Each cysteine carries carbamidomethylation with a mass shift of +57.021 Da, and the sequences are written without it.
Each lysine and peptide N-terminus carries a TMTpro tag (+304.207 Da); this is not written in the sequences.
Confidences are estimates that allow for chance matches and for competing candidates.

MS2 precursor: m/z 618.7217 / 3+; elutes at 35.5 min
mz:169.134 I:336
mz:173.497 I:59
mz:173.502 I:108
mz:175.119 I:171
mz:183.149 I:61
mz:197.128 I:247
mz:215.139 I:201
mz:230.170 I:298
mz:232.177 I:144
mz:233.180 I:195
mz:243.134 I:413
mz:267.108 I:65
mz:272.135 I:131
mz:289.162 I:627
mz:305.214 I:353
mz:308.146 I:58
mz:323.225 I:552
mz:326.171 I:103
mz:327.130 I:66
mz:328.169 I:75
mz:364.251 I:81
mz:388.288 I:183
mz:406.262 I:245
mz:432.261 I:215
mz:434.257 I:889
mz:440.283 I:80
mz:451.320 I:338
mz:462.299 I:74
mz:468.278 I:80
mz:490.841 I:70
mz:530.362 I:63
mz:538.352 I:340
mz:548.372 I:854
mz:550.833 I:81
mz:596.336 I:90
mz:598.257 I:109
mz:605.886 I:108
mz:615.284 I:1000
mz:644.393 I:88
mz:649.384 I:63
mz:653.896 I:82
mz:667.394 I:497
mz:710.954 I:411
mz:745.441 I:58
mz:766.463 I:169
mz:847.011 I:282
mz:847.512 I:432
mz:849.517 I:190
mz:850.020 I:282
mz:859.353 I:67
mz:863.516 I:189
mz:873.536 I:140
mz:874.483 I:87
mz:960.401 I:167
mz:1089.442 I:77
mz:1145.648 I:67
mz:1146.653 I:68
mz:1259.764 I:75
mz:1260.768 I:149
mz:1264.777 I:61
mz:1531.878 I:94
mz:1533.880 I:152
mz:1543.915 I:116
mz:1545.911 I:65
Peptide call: EPLTEKPK [99%]
Formula: C66[13C]21H147N13[15N]6O23 | Monoisotopic mass: 1853.1444 Da | Precursor mass error: -0.6 ppm | Explained intensity: 28% | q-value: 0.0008 | Measured neutral mass: 1853.143 Da | Order not fixed by the main ion series: P2-L3
Matched peaks:
mz:169.134 I:336 ann:unknown
mz:173.497 I:59 ann:unknown
mz:173.502 I:108 ann:unknown
mz:175.119 I:171 ann:unknown
mz:183.149 I:61 ann:unknown
mz:197.128 I:247 ann:unknown
mz:215.139 I:201 ann:unknown
mz:230.170 I:298 ann:unknown
mz:232.177 I:144 ann:unknown
mz:233.180 I:195 ann:unknown
mz:243.134 I:413 ann:unknown
mz:267.108 I:65 ann:unknown
mz:272.135 I:131 ann:unknown
mz:289.162 I:627 ann:unknown
mz:305.214 I:353 ann:intact tag
mz:308.146 I:58 ann:unknown
mz:323.225 I:552 ann:unknown
mz:326.171 I:103 ann:unknown
mz:327.130 I:66 ann:unknown
mz:328.169 I:75 ann:unknown
mz:364.251 I:81 ann:unknown
mz:388.288 I:183 ann:unknown
mz:406.262 I:245 ann:a1
mz:432.261 I:215 ann:unknown
mz:434.257 I:889 ann:b1
mz:440.283 I:80 ann:unknown
mz:451.320 I:338 ann:y1
mz:462.299 I:74 ann:unknown
mz:468.278 I:80 ann:unknown
mz:490.841 I:70 ann:y3++
mz:530.362 I:63 ann:y2-H2O
mz:538.352 I:340 ann:unknown
mz:548.372 I:854 ann:y2
mz:550.833 I:81 ann:unknown
mz:596.336 I:90 ann:unknown
mz:598.257 I:109 ann:unknown
mz:605.886 I:108 ann:y5++
mz:615.284 I:1000 ann:unknown
mz:644.393 I:88 ann:b3
mz:649.384 I:63 ann:unknown
mz:653.896 I:82 ann:b6++
mz:667.394 I:497 ann:unknown
mz:710.954 I:411 ann:y7++
mz:745.441 I:58 ann:b4
mz:766.463 I:169 ann:unknown
mz:847.011 I:282 ann:unknown
mz:847.512 I:432 ann:unknown
mz:849.517 I:190 ann:unknown
mz:850.020 I:282 ann:unknown
mz:859.353 I:67 ann:unknown
mz:863.516 I:189 ann:unknown
mz:873.536 I:140 ann:PLTEK internal
mz:874.483 I:87 ann:b5
mz:960.401 I:167 ann:unknown
mz:1089.442 I:77 ann:unknown
mz:1145.648 I:67 ann:unknown
mz:1146.653 I:68 ann:unknown
mz:1259.764 I:75 ann:unknown
mz:1260.768 I:149 ann:unknown
mz:1264.777 I:61 ann:unknown
mz:1531.878 I:94 ann:unknown
mz:1533.880 I:152 ann:unknown
mz:1543.915 I:116 ann:unknown
mz:1545.911 I:65 ann:unknown

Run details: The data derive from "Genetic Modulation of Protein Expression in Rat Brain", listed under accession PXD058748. The sample analysed here came from Rattus norvegicus. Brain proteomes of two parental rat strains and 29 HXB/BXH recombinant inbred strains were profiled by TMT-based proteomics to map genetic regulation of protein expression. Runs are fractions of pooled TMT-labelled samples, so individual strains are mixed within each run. The sample: material: whole brain. Digestion enzyme: trypsin. Instrument used: Orbitrap Fusion. Fragmentation used: HCD.